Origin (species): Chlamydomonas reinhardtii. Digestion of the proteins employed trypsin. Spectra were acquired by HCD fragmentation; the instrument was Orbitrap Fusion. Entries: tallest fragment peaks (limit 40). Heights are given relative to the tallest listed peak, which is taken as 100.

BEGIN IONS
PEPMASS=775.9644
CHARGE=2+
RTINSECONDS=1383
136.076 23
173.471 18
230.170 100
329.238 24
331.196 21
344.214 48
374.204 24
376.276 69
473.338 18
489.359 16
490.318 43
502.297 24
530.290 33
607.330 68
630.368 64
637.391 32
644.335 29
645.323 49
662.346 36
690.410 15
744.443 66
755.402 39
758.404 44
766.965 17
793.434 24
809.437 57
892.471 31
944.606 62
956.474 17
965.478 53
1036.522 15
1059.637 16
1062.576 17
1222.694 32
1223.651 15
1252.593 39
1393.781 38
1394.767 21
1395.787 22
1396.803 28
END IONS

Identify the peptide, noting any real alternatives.
[TMT6plex]-VYDGPTTVLK[TMT6plex]
Confidence in the match: 99%
Other contenders: none

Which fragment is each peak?
mz,ion
230.170,intact tag
376.276,y1+
607.330,b3+
944.606,y7+
1222.694,y9+
329.238,b1+
136.076,immonium Y
766.965,p-H2O++
1062.576,b8+
489.359,y2+
1059.637,y8+

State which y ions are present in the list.
y1, y2, y7, y8 and y9.